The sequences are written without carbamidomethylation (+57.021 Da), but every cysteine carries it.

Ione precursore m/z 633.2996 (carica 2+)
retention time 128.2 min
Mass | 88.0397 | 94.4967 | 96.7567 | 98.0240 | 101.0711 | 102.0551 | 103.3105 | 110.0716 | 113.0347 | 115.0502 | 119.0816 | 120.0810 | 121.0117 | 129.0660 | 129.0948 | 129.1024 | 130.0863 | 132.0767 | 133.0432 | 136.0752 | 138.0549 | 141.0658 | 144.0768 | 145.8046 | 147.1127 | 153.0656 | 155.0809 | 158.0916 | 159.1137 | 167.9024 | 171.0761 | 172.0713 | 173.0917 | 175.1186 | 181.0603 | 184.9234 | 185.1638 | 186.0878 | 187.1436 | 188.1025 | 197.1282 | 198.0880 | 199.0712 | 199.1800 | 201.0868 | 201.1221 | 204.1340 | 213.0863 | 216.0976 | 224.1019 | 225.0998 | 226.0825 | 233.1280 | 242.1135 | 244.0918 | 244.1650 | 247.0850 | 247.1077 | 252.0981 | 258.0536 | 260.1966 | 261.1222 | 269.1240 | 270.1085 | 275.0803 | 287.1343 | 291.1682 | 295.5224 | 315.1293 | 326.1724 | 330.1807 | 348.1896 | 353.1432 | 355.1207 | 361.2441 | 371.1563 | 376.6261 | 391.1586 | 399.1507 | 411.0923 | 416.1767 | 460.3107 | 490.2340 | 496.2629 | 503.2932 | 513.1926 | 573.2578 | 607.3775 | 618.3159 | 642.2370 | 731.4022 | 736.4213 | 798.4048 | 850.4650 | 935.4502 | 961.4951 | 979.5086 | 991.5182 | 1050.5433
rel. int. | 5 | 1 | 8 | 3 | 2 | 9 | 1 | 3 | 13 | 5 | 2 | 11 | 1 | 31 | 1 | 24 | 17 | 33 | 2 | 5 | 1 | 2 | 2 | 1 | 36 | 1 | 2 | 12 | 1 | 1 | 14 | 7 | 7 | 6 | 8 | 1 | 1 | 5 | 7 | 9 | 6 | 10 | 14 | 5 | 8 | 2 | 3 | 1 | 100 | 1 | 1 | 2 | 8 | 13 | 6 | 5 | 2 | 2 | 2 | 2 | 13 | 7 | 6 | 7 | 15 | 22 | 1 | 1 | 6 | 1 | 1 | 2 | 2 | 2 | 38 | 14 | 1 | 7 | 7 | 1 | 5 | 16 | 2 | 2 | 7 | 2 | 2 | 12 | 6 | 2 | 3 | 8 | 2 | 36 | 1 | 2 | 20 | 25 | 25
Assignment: NCPYLDTINR
Probability: 0.90
Modified residues: only the fixed ones; Matched intensity: 11%; Backbone bonds with an ion: 5 of 9; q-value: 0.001; Measured neutral mass: 1264.585 Da; Order not shown by the fragments: N1-C2, P3-Y4, T7-N9
Peaks accounted for: imm(D) at 88.0397 | imm(C(cam)) at 133.0432 | imm(Y) at 136.0752 | y1-NH3 at 158.0916 | y1 at 175.1186 | a2 at 247.0850 | b2-NH3 at 258.0536 | b2 at 275.0803 | y8^2 at 496.2629 | y4 at 503.2932 | y5 at 618.3159 | y6 at 731.4022 | y8 at 991.5182
Further peaks fit a co-eluting peptide: TNAENEFVTIK, charge 2, m/z 633.32; its peaks: y1 at 147.1127 | b2 at 216.0976 | y2 at 260.1966 | b3 at 287.1343 | y3 at 361.2441 | b4 at 416.1767 | y4 at 460.3107 | y5 at 607.3775 | y6 at 736.4213 | y7 at 850.4650 | y8 at 979.5086 | y9 at 1050.5433

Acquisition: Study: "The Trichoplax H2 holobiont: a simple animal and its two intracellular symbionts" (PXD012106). The sample material stems from Trichoplax sp. H2. Sample details: material: whole animals. Protease: trypsin. Which instrument and fragmentation? Q Exactive and HCD.